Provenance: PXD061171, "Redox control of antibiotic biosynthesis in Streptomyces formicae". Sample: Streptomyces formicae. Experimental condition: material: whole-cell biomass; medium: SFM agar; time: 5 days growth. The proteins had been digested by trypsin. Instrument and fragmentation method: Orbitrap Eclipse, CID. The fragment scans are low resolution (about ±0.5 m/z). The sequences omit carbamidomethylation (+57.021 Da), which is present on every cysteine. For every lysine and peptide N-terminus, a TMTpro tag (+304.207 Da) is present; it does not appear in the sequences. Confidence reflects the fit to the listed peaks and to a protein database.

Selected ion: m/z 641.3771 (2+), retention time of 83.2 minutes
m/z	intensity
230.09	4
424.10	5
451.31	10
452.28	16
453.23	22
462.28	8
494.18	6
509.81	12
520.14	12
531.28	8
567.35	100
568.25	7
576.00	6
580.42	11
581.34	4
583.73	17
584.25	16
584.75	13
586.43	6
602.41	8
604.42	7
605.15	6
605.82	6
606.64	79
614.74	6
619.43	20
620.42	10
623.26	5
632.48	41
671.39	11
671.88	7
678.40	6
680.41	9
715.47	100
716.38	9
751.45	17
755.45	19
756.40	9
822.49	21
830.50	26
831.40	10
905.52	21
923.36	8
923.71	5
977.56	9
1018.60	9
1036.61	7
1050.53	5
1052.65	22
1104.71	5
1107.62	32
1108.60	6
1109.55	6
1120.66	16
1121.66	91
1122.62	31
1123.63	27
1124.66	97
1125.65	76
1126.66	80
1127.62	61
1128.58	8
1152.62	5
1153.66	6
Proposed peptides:
- FDLAATLAR (confidence 0.99)
Chemical formula: C52[13C]7H97N13[15N]2O16
Theoretical neutral mass: 1280.7413 Da
Mass error: -1.3 ppm
Bond coverage: 7 of 8
Precursor neutral mass: 1280.740 Da
Stretches of unproven order: T6-L7
Fragment assignments: y5 = 531.28, y6 = 602.41, y7 = 715.47, y8 = 830.50, b1 = 452.28, b2 = 567.35, b3 = 680.41, b4 = 751.45, b5 = 822.49, b7 = 1036.61, b8 = 1107.62, b6-H2O = 905.52, b7-H2O = 1018.60, p-H2O^2 = 632.48, b2 13C = 568.25, y7 13C = 716.38, y8 13C = 831.40, b8 13C = 1108.60